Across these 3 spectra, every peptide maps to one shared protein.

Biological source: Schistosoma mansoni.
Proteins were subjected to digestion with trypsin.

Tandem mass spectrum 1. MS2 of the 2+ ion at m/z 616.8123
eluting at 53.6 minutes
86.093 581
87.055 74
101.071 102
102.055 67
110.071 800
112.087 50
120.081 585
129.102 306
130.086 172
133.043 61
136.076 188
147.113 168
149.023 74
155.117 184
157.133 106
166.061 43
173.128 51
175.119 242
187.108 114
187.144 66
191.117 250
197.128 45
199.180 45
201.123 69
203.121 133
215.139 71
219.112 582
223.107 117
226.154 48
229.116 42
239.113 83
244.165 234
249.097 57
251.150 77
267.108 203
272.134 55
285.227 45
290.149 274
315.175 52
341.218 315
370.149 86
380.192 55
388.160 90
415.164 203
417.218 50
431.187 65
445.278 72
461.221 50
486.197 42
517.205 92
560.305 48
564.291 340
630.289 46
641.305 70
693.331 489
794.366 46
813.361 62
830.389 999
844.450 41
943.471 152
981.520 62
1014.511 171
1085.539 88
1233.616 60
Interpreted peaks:
175.119 y1+
417.218 y3+
564.291 y4+
693.331 y5+
830.389 y6+
943.471 y7+
1014.511 y8+
1085.539 y9+
219.112 b2+
290.149 b3+
813.361 y6-NH3+
191.117 a2+
239.113 HE-CO internal
249.097 HE-H2O internal
251.150 LH internal
267.108 HE internal
380.192 LHE internal
87.055 immonium N
101.071 immonium Q
102.055 immonium E
110.071 immonium H
112.087 immonium R-NH3
120.081 immonium F
Peptide call: FAALHEFQNR (almost certain)

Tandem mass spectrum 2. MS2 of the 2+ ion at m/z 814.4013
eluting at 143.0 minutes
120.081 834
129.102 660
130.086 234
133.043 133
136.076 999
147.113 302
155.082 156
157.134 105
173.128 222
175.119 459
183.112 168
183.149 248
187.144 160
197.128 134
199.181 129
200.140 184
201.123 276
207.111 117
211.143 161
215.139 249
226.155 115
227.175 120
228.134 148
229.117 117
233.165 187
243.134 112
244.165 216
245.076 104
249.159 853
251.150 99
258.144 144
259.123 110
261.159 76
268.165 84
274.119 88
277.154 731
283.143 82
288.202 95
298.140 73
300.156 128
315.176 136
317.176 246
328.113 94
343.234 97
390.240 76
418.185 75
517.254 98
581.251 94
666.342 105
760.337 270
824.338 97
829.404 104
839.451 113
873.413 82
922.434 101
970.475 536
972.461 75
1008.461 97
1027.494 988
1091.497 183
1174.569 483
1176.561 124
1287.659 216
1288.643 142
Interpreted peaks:
175.119 y1+
581.251 y4+
824.338 y6+
1091.497 y9+
277.154 b2+
390.240 b3+
418.185 y3-CH4SO+
517.254 y4-CH4SO+
760.337 y6-CH4SO+
970.475 y8-CH4SO+
1027.494 y9-CH4SO+
1174.569 y10-CH4SO+
1287.659 y11-CH4SO+
1288.643 b11-H2O+
249.159 a2+
268.165 GPL internal
120.081 immonium F
133.043 immonium C(cam)
136.076 immonium Y
Peptide call: YILFGPLNEVC[Carbamidomethyl]M[Oxidation]R (almost certain)

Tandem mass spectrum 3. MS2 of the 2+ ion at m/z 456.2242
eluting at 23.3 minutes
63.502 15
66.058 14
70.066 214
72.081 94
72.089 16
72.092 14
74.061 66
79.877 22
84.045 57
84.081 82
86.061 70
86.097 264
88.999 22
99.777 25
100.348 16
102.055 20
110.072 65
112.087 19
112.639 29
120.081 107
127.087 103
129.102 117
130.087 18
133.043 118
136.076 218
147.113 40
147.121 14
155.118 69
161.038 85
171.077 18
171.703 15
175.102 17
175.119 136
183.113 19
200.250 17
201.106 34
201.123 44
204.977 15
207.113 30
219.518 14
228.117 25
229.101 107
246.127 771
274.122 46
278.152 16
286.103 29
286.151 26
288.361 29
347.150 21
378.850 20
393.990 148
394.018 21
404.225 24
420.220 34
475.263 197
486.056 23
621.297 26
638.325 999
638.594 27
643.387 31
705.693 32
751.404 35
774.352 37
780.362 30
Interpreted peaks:
175.119 y1+
404.225 y3+
475.263 y4+
638.325 y5+
751.404 y6+
274.122 b2+
286.151 y2-NH3+
621.297 y5-NH3+
133.043 a1+
246.127 a2+
74.061 immonium T
84.045 immonium Q-NH3
86.097 immonium L/I
112.087 immonium R-NH3
136.076 immonium Y
Peptide call: C[Carbamidomethyl]IYATQR (almost certain)

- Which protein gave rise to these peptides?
  Glycogen [starch] synthase (A0A3Q0KCW2).

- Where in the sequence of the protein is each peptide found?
  YILFGPLNEVCMR (70-82), FAALHEFQNR (300-309), CIYATQR (444-450).

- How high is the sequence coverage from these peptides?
  30 of 713 residues (4%).